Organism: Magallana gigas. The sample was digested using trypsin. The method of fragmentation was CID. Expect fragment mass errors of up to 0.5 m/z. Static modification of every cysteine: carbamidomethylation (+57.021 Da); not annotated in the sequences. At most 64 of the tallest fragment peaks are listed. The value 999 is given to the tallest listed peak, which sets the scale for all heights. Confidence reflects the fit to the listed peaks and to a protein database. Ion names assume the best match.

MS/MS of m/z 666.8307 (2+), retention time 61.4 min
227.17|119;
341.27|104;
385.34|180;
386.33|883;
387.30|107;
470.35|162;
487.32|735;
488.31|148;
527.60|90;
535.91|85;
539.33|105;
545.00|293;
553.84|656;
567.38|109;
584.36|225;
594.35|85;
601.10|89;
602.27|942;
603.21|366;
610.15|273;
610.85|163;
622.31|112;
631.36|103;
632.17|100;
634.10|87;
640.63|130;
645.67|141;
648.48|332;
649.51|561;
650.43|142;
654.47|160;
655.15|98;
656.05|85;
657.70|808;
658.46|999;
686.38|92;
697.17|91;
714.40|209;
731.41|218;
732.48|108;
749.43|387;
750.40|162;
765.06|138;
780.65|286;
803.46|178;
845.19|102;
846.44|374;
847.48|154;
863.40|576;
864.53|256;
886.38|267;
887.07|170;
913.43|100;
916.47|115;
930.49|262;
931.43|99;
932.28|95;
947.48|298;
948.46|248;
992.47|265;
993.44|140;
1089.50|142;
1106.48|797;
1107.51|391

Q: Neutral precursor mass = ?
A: 1331.647 Da, obtained as 2 × (m/z − 1.00728).

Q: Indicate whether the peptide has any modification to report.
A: No modification to report.

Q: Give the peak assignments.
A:
386.33 → y(3)
487.32 → y(4)
602.27 → y(5)
749.43 → y(6)
863.40 → y(7)
992.47 → y(8)
1106.48 → y(9)
553.84 → y(9)²⁺
227.17 → b(2)
341.27 → b(3)
470.35 → b(4)
584.36 → b(5)
731.41 → b(6)
846.44 → b(7)
947.48 → b(8)
1089.50 → y(9)-NH3
567.38 → b(5)-NH3
714.40 → b(6)-NH3
930.49 → b(8)-NH3
657.70 → p-H2O²⁺
387.30 → y(3) 13C
488.31 → y(4) 13C
603.21 → y(5) 13C
732.48 → b(6) 13C
750.40 → y(6) 13C
847.48 → b(7) 13C
864.53 → y(7) 13C
931.43 → b(8)-NH3 13C
993.44 → y(8) 13C
1107.51 → y(9) 13C

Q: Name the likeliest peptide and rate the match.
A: ILNENFDTPNR [99%]

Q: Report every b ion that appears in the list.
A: b2, b3, b4, b5, b6, b7 and b8.

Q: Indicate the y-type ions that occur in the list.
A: y3, y4, y5, y6, y7, y8 and y9.

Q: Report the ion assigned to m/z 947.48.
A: For m/z 947.48, the assignment is b(8): the first 8 residues (ILNENFDT), charge 1+.

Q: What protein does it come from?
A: Ig-like domain-containing protein (A0A8W8KSN4), residues 671 to 681 (shared; other genes: 1).